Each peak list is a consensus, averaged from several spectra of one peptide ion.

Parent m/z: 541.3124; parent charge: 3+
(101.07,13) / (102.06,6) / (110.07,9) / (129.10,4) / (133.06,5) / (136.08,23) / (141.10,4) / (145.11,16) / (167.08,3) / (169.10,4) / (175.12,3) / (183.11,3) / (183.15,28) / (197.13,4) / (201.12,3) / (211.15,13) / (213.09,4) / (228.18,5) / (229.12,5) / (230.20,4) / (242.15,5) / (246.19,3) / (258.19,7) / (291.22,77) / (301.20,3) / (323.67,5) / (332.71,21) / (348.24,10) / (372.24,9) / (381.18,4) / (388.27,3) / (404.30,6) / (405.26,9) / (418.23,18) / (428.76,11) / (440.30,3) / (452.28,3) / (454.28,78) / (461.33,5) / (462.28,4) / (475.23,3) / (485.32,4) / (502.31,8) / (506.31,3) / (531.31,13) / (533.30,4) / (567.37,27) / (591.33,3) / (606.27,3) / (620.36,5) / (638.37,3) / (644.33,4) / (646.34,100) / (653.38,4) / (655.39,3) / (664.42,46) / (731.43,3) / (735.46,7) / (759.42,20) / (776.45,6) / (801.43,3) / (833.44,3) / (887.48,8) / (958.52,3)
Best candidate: (+144.10)-IC(+57.02)LDLQAPLYK(+144.10) (99%)
Mods: an iTRAQ 4-plex tag on the N-terminus, carbamidomethylation on C2 and an iTRAQ 4-plex tag on K11
Chemical formula: C69[13C]6H124N16[15N]2O19S
Explained intensity: 75%
Backbone bonds with an ion: 10 of 10
Residues whose order the peaks leave open: none
Explained peaks: 101.07 -> Imm-Q; 136.08 -> Imm-Y; 141.10 -> internal AP-CO; 145.11 -> whole tag; 169.10 -> internal AP; 183.15 -> internal PL-CO; 201.12 -> internal LD-CO; 211.15 -> internal PL; 229.12 -> internal LD; 230.20 -> a(1); 242.15 -> internal LQ; 258.19 -> b(1); 291.22 -> y(1); 332.71 -> y(4)++; 418.23 -> b(2); 454.28 -> y(2); 531.31 -> b(3); 567.37 -> y(3); 646.34 -> b(4); 664.42 -> y(4); 731.43 -> a(5); 735.46 -> y(5); 759.42 -> b(5); 887.48 -> b(6); 958.52 -> b(7)

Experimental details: The sample was prepared from Plasmodium falciparum. Fragment ions were generated by HCD.